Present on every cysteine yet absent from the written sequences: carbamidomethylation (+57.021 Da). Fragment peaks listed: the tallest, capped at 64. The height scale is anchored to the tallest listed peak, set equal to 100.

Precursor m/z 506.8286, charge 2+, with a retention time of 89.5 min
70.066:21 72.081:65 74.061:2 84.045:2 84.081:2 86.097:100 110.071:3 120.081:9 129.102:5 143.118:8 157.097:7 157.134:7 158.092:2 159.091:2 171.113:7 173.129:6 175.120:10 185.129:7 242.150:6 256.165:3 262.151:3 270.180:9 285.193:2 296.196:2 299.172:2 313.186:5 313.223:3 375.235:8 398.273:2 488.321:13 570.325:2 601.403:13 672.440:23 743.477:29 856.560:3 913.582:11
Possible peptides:
1) VGLAALLLSR, probability 0.99
Molecular formula: C46H85N13O12
Calculated mass: 1011.6441 Da
Precursor error: -1.4 ppm
Matched intensity: 85%
Labelled peaks:
70.066 21 ?
72.081 65 imm(V)
74.061 2 ?
84.045 2 ?
84.081 2 ?
86.097 100 imm(L/I)
110.071 3 ?
120.081 9 ?
129.102 5 a2
143.118 8 internal GL-CO
157.097 7 b2
157.134 7 internal LA-CO
158.092 2 y1-NH3
159.091 2 ?
171.113 7 internal GL
173.129 6 ?
175.120 10 y1
185.129 7 internal LA
242.150 6 internal GLA
256.165 3 internal LAA
262.151 3 y2
270.180 9 b3
285.193 2 ?
296.196 2 ?
299.172 2 ?
313.186 5 internal GLAA
313.223 3 ?
375.235 8 y3
398.273 2 ?
488.321 13 y4
570.325 2 ?
601.403 13 y5
672.440 23 y6
743.477 29 y7
856.560 3 y8
913.582 11 y9

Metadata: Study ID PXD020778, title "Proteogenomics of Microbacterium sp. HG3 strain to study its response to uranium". The sample originates from Microbacterium sp. The sample: strain: HG3. Proteins were digested with trypsin. Acquired on Q Exactive HF.